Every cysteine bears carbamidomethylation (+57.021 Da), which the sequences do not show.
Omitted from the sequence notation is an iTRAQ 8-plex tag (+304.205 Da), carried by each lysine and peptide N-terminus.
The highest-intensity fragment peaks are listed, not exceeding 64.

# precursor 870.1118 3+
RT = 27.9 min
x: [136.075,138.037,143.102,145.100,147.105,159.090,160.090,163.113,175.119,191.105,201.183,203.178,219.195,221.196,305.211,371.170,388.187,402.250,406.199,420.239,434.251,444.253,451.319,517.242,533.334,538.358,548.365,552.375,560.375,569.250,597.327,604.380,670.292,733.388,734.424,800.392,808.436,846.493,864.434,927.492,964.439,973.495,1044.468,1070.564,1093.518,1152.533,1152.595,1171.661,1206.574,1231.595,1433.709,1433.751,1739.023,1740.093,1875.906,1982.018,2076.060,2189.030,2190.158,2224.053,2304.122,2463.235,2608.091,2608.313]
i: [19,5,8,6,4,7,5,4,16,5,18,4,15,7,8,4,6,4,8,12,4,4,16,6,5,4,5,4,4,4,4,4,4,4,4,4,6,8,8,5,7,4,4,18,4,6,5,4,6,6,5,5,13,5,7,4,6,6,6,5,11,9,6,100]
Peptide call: DIAELYGSESSLEAIEEHRR (strong)
Modifications: only the fixed ones
Molecular formula: C104[13C]7H178N31[15N]O40
Calculated mass: 2607.3083 Da
Explained intensity: 37%
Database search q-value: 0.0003
Residues the ladder does not order: I2-E4, G7-S11, L12-E16, E17-R19
Fragment ions:
- parent, 2608.313
- immonium Y, 136.075
- y(1), 175.119
- b(1), 420.239
- cleaved tag, 305.211
- b(5), 846.493
- parent-NH3³⁺, 864.434
- y(16), 1875.906
- y(9), 1152.595
- y(4), 597.327
- y(14)²⁺, 800.392

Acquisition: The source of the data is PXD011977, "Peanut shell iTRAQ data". The sample derives from Arachis hypogaea. Sample details: run type: fraction series; material: shell; extract: high-pH reversed-phase peptide fraction; itraq channels: mixed treatment conditions. Peptides were generated by digestion with trypsin. These spectra were measured on TripleTOF 5600.